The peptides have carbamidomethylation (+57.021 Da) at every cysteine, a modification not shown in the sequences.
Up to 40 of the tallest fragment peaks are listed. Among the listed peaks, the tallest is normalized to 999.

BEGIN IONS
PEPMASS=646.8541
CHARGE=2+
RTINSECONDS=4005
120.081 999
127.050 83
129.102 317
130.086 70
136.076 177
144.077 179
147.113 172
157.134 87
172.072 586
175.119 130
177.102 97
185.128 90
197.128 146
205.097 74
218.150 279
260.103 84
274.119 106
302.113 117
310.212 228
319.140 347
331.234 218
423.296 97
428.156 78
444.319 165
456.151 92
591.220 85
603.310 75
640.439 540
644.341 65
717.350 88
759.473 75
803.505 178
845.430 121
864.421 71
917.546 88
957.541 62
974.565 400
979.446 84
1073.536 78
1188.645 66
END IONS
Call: NGFGNYPVIIAK (very high, 99%)
PTMs: none
Chemical formula: C61H93N15O16
Calculated mass: 1291.6925 Da
Mass error: +0.9 ppm
Share of listed intensity explained: 81%
Backbone bonds with an ion: 9 of 11
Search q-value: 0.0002
From protein: Formate--tetrahydrofolate ligase (fhs, H9UD42)
Location: 476-487
Marked peaks: 147.113 [y1] | 218.150 [y2] | 331.234 [y3] | 444.319 [y4] | 640.439 [y6] | 803.505 [y7] | 917.546 [y8] | 974.565 [y9] | 172.072 [b2] | 319.140 [b3] | 129.102 [y1-H2O] | 130.086 [y1-NH3] | 957.541 [y9-NH3] | 302.113 [b3-NH3] | 144.077 [a2] | 157.134 [internal-IA-CO] | 177.102 [internal-GF-CO] | 185.128 [internal-IA] | 197.128 [internal-PV] | 205.097 [internal-GF] | 310.212 [internal-PVI] | 423.296 [internal-PVII] | 120.081 [imm F] | 136.076 [imm Y]

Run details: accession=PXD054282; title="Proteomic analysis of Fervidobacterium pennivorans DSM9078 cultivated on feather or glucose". Biological source: Fervidobacterium pennivorans DSM 9078. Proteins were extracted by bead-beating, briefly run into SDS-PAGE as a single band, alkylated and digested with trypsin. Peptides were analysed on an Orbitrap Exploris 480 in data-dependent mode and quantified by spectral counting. Recorded for this sample: strain: DSM 9078; genome: CP003260. The sample was digested using trypsin. The instrument in this experiment was Orbitrap Exploris 480.